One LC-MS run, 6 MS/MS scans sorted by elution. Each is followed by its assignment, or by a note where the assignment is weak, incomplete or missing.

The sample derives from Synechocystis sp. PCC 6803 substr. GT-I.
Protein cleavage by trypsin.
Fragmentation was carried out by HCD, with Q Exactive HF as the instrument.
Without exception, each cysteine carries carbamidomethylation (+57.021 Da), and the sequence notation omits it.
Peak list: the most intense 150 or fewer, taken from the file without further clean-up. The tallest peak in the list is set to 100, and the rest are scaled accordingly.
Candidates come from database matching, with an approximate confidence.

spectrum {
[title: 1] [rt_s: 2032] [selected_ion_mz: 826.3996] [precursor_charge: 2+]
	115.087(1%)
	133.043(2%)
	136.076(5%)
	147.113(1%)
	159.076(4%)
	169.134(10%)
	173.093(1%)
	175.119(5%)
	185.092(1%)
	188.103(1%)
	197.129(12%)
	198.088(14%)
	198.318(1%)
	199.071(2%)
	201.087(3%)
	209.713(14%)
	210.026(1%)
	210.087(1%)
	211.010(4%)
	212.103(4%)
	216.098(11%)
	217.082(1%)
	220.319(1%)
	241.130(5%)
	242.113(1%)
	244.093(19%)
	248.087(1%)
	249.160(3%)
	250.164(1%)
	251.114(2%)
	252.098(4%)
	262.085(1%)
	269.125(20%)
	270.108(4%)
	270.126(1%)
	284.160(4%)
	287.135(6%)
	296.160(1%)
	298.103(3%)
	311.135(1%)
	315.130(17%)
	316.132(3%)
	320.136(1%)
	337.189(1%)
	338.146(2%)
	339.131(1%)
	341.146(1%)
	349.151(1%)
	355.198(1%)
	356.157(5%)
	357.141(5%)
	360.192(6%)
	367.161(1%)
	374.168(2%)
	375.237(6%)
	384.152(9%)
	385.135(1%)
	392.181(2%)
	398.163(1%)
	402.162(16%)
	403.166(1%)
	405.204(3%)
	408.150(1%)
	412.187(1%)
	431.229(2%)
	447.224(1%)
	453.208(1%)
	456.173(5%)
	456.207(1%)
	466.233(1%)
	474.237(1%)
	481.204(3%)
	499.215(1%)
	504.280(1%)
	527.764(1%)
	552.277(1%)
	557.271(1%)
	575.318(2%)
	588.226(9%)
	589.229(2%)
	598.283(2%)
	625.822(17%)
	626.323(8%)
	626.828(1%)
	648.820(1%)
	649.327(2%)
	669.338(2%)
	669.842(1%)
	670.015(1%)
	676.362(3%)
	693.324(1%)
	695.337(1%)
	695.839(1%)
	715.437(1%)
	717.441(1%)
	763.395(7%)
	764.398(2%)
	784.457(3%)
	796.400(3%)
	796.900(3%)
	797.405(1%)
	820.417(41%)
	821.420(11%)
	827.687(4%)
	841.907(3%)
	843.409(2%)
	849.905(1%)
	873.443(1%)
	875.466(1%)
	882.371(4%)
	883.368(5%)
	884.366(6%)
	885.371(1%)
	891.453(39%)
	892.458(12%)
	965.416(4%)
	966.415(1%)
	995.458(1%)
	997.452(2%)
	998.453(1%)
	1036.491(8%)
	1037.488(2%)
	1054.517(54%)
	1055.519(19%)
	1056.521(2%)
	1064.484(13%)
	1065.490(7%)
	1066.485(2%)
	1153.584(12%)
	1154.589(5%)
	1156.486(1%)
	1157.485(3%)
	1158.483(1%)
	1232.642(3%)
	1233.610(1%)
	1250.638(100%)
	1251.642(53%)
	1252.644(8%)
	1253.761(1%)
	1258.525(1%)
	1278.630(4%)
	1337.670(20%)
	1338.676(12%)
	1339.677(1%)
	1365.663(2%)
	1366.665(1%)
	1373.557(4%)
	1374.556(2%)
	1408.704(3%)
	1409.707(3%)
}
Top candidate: NTAS(fo)PVYAGSTAESLR, probability 0.70; or (fo)-NTASPVYAGSTAESLR, probability 0.10; or NT(fo)ASPVYAGSTAESLR, probability 0.05
Localization is not certain.
Identified fragments (best match): imm(Y) (136.076); PV-CO internal (169.134); TA internal (173.093); y1 (175.119); a2 (188.103); PV internal (197.129); b2-H2O (198.088); b2-NH3 (199.071); AE internal (201.087); b2 (216.098); ES internal (217.082); b3-H2O (269.125); b3-NH3 (270.108); b3-H2O isotope (270.126); b3 (287.135); PVY internal (360.192); a4 (374.168); y3 (375.237); b4-H2O (384.152); b4-NH3 (385.135); b4 (402.162); b4 isotope (403.166); PVYA internal (431.229); b5-H2O (481.204); b5 (499.215); y4 (504.280); y10++ (527.764); y5 (575.318); b6 (598.283); y12++ (625.822); y12++ isotope (626.323); y12++ 2nd isotope (626.828); y6 (676.362); y7 (763.395); y7 isotope (764.398); y8 (820.417); y8 isotope (821.420); y9-H2O (873.443); y9 (891.453); y9 isotope (892.458); y10 (1054.517); y10 isotope (1055.519); y10 2nd isotope (1056.521); y11 (1153.584); y11 isotope (1154.589); y12-NH3 (1233.610); y12 (1250.638); y12 isotope (1251.642); y12 2nd isotope (1252.644); y13 (1365.663); y13 isotope (1366.665)

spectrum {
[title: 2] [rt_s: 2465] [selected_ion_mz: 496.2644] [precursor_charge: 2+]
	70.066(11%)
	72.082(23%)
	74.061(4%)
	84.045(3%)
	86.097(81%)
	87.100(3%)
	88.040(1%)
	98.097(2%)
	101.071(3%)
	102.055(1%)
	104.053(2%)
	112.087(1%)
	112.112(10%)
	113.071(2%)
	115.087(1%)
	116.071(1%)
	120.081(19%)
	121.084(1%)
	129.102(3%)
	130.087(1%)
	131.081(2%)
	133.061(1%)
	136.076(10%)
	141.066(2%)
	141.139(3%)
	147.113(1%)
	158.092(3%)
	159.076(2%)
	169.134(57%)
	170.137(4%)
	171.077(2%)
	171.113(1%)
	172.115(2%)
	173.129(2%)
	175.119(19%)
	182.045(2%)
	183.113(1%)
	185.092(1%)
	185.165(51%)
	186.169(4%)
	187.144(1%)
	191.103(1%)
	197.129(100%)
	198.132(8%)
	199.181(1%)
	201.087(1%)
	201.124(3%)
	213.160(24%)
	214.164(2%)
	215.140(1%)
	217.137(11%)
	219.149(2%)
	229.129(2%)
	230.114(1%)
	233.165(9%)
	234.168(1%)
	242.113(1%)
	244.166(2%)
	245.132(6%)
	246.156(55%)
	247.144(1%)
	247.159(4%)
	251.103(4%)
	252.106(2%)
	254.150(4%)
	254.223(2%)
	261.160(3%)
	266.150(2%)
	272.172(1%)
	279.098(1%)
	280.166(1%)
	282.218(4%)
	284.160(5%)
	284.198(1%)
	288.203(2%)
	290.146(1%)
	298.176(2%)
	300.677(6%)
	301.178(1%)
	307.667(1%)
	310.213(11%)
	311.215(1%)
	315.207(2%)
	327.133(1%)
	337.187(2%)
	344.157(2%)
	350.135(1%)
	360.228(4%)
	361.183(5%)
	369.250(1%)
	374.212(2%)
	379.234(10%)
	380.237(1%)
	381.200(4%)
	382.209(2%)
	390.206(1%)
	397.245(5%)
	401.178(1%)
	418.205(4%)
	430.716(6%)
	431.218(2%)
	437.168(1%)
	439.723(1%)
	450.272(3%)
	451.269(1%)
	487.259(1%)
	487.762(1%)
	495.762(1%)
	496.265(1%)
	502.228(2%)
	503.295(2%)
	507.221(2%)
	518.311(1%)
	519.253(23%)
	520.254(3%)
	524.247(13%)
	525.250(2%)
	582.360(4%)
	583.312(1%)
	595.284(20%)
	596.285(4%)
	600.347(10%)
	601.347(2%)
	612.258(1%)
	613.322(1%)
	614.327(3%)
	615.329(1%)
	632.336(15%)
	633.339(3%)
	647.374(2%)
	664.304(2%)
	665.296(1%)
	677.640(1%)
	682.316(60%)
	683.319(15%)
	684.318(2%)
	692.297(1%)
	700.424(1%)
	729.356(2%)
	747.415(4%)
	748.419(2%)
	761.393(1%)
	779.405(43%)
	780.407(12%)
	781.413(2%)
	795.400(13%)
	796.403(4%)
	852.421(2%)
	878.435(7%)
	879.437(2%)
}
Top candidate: (+26)-LGLSAYDAR, probability 0.90
Identified fragments: imm(L/I) (86.097); imm(L/I) isotope (87.100); imm(D) (88.040); imm(R-NH3) (112.087); a1 (112.112); SA-CO internal (131.081); imm(Y) (136.076); SA-H2O internal (141.066); y1-NH3 (158.092); SA internal (159.076); a2 (169.134); a2 isotope (170.137); GL internal (171.113); LS-CO internal (173.129); y1 (175.119); LS-H2O internal (183.113); b2 (197.129); b2 isotope (198.132); LS internal (201.124); y2-NH3 (229.129); y2 (246.156); y2 isotope (247.159); YD-CO internal (251.103); YD internal (279.098); a3 (282.218); b3 (310.213); b3 isotope (311.215); y3-NH3 (344.157); AYD internal (350.135); y3 (361.183); a4 (369.250); b4-H2O (379.234); b4-H2O isotope (380.237); b4 (397.245); y8-NH3++ (418.205); SAYD internal (437.168); b5-H2O (450.272); precursor-H2O++ (487.259); precursor-H2O++ isotope (487.762); precursor++ (496.265); y4-NH3 (507.221); y4 (524.247); y4 isotope (525.250); y5 (595.284); y5 isotope (596.285); y6-H2O (664.304); y6-NH3 (665.296); y6 (682.316); y6 isotope (683.319); y6 2nd isotope (684.318); y7 (795.400); y7 isotope (796.403); y8 (852.421)

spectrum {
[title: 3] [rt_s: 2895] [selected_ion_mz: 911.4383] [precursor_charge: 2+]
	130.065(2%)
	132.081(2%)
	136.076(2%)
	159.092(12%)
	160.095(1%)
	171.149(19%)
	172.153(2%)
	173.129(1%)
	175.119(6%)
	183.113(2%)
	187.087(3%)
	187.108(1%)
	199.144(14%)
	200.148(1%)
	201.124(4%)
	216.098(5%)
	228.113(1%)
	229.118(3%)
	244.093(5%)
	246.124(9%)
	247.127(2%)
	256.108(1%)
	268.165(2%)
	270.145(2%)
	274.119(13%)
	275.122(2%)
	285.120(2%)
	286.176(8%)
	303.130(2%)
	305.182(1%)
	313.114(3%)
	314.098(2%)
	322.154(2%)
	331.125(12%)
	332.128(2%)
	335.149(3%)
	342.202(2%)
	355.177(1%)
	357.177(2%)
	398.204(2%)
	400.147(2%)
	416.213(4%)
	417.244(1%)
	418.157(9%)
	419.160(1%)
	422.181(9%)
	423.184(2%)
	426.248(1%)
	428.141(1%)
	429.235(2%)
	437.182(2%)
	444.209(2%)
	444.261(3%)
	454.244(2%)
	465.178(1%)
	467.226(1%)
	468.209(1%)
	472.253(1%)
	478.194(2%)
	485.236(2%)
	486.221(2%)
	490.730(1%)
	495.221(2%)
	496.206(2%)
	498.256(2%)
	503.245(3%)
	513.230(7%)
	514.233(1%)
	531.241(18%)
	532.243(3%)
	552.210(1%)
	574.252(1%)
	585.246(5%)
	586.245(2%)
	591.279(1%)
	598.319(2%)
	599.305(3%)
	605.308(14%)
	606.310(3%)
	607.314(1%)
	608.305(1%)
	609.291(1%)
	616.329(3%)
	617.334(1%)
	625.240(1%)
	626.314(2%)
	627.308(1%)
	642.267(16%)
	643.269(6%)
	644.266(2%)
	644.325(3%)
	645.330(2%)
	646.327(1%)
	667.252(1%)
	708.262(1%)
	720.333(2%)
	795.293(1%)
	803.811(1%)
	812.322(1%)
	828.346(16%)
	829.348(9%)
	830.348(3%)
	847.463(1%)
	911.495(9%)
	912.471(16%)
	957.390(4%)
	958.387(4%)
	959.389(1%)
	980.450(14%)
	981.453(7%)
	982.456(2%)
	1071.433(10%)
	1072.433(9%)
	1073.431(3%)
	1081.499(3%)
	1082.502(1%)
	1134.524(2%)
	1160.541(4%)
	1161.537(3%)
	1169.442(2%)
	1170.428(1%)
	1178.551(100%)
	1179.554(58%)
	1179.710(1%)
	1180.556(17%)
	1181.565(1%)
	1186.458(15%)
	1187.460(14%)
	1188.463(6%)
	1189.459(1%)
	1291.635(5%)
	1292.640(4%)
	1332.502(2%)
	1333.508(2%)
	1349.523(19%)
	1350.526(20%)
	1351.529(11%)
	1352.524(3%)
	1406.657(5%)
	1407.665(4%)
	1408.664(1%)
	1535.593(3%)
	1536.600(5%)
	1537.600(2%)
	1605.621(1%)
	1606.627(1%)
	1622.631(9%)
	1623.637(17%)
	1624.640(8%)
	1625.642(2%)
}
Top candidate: LSSQDIPTPYN(deam)GMLER, probability 0.99
Identified fragments: imm(Y) (136.076); a2 (173.129); y1 (175.119); b2-H2O (183.113); b2 (201.124); b3-H2O (270.145); SSQ-H2O internal (285.120); SSQ internal (303.130); SQD-H2O internal (313.114); SQD internal (331.125); SQD internal isotope (332.128); QDI internal (357.177); b4-H2O (398.204); b4 (416.213); y3 (417.244); SSQD internal (418.157); SSQD internal isotope (419.160); SQDI internal (444.209); y8++ (490.730); a5 (503.245); b5-H2O (513.230); b5-H2O isotope (514.233); b5 (531.241); b5 isotope (532.243); PTPYN(deam) internal (574.252); y5 (605.308); y5 isotope (606.310); y5 2nd isotope (607.314); a6 (616.329); a6 isotope (617.334); b6-H2O (626.314); b6 (644.325); b6 isotope (645.330); y6 (720.333); y8 (980.450); y8 isotope (981.453); y8 2nd isotope (982.456); y9 (1081.499); y9 isotope (1082.502); y10-H2O (1160.541); y10-H2O isotope (1161.537); y10 (1178.551); y10 isotope (1179.554); y10 2nd isotope (1180.556); y10 3rd isotope (1181.565); y11 (1291.635); y11 isotope (1292.640); y12 (1406.657); y12 isotope (1407.665); y12 2nd isotope (1408.664)

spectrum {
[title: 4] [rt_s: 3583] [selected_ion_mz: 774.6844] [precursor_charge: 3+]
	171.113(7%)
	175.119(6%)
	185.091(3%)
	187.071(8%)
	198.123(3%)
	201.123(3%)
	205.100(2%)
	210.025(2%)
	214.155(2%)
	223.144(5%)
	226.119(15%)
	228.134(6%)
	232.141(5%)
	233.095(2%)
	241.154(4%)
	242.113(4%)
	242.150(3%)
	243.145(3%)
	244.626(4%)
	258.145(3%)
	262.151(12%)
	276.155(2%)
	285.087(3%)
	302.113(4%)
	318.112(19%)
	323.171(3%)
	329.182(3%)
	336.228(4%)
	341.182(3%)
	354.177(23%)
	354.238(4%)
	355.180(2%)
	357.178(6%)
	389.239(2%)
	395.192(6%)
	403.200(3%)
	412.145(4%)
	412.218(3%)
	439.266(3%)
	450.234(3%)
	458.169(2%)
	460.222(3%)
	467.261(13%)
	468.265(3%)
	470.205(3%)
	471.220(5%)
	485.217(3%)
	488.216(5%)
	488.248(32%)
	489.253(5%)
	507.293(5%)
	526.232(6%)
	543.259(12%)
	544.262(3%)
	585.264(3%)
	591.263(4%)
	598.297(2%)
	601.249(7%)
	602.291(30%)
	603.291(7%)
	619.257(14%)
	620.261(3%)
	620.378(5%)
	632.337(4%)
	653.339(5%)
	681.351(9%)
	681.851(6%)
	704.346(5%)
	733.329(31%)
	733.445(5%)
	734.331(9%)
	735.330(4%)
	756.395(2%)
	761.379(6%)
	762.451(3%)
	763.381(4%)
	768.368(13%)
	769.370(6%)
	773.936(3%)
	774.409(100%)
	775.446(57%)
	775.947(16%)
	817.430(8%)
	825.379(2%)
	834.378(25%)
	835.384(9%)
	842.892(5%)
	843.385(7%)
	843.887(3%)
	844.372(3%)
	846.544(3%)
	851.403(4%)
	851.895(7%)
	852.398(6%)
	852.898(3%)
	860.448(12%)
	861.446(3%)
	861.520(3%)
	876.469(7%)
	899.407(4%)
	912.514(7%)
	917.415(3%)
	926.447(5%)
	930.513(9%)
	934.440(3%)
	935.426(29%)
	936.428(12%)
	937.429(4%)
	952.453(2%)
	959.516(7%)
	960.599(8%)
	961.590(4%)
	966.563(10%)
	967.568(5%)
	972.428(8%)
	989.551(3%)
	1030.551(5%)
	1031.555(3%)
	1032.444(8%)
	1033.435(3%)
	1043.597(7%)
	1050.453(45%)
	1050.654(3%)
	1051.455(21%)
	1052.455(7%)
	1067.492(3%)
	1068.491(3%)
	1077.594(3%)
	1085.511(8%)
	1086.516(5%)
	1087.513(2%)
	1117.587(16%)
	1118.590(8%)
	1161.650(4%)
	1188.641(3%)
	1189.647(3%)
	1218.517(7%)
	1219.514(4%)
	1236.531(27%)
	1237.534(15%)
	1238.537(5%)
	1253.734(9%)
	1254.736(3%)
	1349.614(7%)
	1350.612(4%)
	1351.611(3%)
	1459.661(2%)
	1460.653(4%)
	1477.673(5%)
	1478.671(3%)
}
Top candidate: GLGEMMPQQLWDTTMNPESR with an M+1 precursor, probability 0.99
Identified fragments: b2 (171.113); y1 (175.119); GE internal (187.071); PQ-CO internal (198.123); TM-CO internal (205.100); QL-CO internal (214.155); PQ internal (226.119); b3 (228.134); TM internal (233.095); QL internal (242.150); y4++ (244.626); y2 (262.151); WD internal (302.113); GEM internal (318.112); a4 (329.182); PQQ internal (354.177); PQQ internal isotope (355.180); b4 (357.178); a5 (460.222); PQQL internal (467.261); PQQL internal isotope (468.265); b5-H2O (470.205); y4-NH3 (471.220); MPQQ internal (485.217); b5 (488.216); y4 (488.248); y4 isotope (489.253); QLWD internal (543.259); QLWD internal isotope (544.262); y5-NH3 (585.264); a6 (591.263); b6-H2O (601.249); y5 (602.291); y5 isotope (603.291); b6 (619.257); b6 isotope (620.261); PQQLW internal (653.339); y6 (733.329); y6 isotope (734.331); y6 2nd isotope (735.330); PQQLWD internal (768.368); PQQLWD internal isotope (769.370); y7 (834.378); y7 isotope (835.384); y14-H2O++ (842.892); y14-NH3++ (843.385); y14-NH3++ isotope (843.887); b8 (844.372); y14++ (851.895); y14++ isotope (852.398); y14++ 2nd isotope (852.898); y15++ (917.415); y8 (935.426); y8 isotope (936.428); y8 2nd isotope (937.429); b9 (972.428); y9-H2O (1032.444); y9 (1050.453); y9 isotope (1051.455); y9 2nd isotope (1052.455); b10-H2O (1067.492); b10-H2O isotope (1068.491); b10 (1085.511); b10 isotope (1086.516); b10 2nd isotope (1087.513); y10-H2O (1218.517); y10-H2O isotope (1219.514); y10 (1236.531); y10 isotope (1237.534); y10 2nd isotope (1238.537); y11 (1349.614); y11 isotope (1350.612); y11 2nd isotope (1351.611); y12-H2O (1459.661); y12-NH3 (1460.653); y12 (1477.673); y12 isotope (1478.671)

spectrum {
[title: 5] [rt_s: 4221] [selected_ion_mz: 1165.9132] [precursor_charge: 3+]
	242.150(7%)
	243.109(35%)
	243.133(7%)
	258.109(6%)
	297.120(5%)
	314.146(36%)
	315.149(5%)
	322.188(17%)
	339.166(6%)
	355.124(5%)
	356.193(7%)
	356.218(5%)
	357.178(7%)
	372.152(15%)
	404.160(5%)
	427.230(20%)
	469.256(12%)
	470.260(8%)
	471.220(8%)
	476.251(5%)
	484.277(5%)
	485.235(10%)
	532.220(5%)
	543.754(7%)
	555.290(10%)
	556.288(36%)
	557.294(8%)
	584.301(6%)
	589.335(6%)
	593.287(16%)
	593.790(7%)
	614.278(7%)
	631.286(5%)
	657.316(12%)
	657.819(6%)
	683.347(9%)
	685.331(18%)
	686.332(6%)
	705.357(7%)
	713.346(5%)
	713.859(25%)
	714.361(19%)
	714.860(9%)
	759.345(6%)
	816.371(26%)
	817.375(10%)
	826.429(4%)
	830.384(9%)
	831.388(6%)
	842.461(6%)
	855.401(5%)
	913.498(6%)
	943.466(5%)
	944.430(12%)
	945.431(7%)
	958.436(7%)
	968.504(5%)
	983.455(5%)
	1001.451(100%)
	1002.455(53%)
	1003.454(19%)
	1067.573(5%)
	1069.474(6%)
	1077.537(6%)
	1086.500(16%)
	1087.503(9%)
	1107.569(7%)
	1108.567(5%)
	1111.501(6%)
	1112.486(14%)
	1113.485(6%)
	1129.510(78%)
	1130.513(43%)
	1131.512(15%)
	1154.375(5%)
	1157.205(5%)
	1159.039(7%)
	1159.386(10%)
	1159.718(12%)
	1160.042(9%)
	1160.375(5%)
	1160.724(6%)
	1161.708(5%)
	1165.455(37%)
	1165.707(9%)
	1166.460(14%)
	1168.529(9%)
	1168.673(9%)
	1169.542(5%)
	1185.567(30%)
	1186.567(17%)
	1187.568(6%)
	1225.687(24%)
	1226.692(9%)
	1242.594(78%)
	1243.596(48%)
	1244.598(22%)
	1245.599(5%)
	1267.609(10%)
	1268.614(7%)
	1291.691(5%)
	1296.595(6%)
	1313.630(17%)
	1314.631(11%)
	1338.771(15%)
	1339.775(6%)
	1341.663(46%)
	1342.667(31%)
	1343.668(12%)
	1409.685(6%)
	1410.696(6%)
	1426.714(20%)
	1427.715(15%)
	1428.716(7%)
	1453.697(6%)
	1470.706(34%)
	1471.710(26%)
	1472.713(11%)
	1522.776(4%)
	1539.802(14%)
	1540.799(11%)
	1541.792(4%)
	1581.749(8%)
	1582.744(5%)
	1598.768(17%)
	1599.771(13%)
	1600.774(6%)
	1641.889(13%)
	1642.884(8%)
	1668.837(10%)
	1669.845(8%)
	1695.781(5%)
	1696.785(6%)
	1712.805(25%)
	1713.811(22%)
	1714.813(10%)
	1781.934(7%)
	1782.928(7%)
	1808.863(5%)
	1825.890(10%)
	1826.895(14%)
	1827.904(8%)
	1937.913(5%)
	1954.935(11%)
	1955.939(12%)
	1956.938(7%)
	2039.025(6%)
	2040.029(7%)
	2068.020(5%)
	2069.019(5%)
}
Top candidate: NQALQQM(ox)QQVQLLELNQEVIQGQMESFFR with an M+2 precursor, probability 0.99
Identified fragments: LQ internal (242.150); b2 (243.109); LE internal (243.133); QE internal (258.109); b3-NH3 (297.120); b3 (314.146); b3 isotope (315.149); y2 (322.188); ELN-H2O internal (339.166); QQV internal (356.193); LLE internal (356.218); ELN internal (357.178); NQE internal (372.152); QQM(ox) internal (404.160); b4 (427.230); y3 (469.256); LELN internal (470.260); NQEV internal (471.220); QLLE internal (484.277); ELNQ internal (485.235); QQM(ox)Q internal (532.220); b5 (555.290); y4 (556.288); y4 isotope (557.294); b6 (683.347); y5 (685.331); y5 isotope (686.332); y6 (816.371); y6 isotope (817.375); b7 (830.384); b7 isotope (831.388); y7 (944.430); y7 isotope (945.431); b8 (958.436); y8 (1001.451); y8 isotope (1002.455); y8 2nd isotope (1003.454); b9-NH3 (1069.474); b9 (1086.500); b9 isotope (1087.503); y9-H2O (1111.501); y9-NH3 (1112.486); y9-NH3 isotope (1113.485); y9 (1129.510); y9 isotope (1130.513); y9 2nd isotope (1131.512); b10 (1185.567); b10 isotope (1186.567); b10 2nd isotope (1187.568); y10 (1242.594); y10 isotope (1243.596); y10 2nd isotope (1244.598); y10 3rd isotope (1245.599); b11-NH3 (1296.595); b11 (1313.630); b11 isotope (1314.631); y11 (1341.663); y11 isotope (1342.667); y11 2nd isotope (1343.668); b12-NH3 (1409.685); b12-NH3 isotope (1410.696); b12 (1426.714); b12 isotope (1427.715); b12 2nd isotope (1428.716); y12 (1470.706); y12 isotope (1471.710); y12 2nd isotope (1472.713); b13-NH3 (1522.776); b13 (1539.802); b13 isotope (1540.799); b13 2nd isotope (1541.792); y13-NH3 (1581.749); y13-NH3 isotope (1582.744); y13 (1598.768); y13 isotope (1599.771); y13 2nd isotope (1600.774); b14 (1668.837); b14 isotope (1669.845); y14-NH3 (1695.781); y14-NH3 isotope (1696.785); y14 (1712.805); y14 isotope (1713.811); y14 2nd isotope (1714.813); b15 (1781.934); b15 isotope (1782.928); y15-NH3 (1808.863); y15 (1825.890); y15 isotope (1826.895); y15 2nd isotope (1827.904); y16-NH3 (1937.913); y16 (1954.935); y16 isotope (1955.939); y16 2nd isotope (1956.938); y17 (2068.020); y17 isotope (2069.019)

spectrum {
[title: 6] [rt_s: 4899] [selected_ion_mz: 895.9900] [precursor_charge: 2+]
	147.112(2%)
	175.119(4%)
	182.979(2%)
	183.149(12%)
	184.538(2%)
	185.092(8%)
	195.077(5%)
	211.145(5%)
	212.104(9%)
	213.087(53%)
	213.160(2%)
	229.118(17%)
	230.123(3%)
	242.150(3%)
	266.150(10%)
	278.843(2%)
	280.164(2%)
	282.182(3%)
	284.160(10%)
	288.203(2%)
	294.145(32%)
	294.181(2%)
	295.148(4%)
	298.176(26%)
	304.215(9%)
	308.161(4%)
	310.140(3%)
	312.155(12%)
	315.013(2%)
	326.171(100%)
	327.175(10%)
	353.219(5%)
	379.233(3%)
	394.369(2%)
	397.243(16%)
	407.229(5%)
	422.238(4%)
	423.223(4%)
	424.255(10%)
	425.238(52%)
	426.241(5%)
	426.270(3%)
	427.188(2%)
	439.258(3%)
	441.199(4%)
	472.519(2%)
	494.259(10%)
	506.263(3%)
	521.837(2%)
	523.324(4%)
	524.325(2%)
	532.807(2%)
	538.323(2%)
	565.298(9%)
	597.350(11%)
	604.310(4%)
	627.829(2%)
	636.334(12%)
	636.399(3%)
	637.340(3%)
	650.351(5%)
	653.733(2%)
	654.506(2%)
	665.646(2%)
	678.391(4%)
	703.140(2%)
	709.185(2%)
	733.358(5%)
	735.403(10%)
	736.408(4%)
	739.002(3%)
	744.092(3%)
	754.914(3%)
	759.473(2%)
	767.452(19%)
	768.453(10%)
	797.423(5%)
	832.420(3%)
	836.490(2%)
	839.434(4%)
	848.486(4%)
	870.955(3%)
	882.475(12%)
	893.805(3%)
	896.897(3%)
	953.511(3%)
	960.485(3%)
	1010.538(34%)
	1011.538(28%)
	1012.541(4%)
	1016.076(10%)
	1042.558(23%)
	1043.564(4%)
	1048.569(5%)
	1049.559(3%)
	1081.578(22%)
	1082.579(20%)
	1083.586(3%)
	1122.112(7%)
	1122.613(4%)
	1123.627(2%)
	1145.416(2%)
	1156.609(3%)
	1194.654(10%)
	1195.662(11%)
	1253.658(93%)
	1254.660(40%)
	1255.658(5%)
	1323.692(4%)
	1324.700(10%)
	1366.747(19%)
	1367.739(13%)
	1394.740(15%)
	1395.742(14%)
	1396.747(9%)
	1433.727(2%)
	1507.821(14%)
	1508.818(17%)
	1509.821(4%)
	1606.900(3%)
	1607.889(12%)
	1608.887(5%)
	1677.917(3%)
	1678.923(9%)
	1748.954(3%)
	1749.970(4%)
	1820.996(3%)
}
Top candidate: (+26)-EGLVLPNPLVEFYFK, probability 0.90
Identified fragments: y1 (147.112); LP-CO internal (183.149); a2 (185.092); b2-H2O (195.077); LP internal (211.145); PN internal (212.104); b2 (213.087); LV internal (213.160); VE internal (229.118); VE internal isotope (230.123); y2 (294.181); a3 (298.176); b3-H2O (308.161); b3 (326.171); b3 isotope (327.175); a4 (397.243); b4-H2O (407.229); LPNP internal (422.238); VLPN internal (424.255); b4 (425.238); b4 isotope (426.241); PLVE internal (439.258); b5 (538.323); y4 (604.310); PNPLVE internal (650.351); y5 (733.358); y6 (832.420); y8 (1042.558); y8 isotope (1043.564); y9 (1156.609); y10 (1253.658); y10 isotope (1254.660); y10 2nd isotope (1255.658); y11 (1366.747); y11 isotope (1367.739)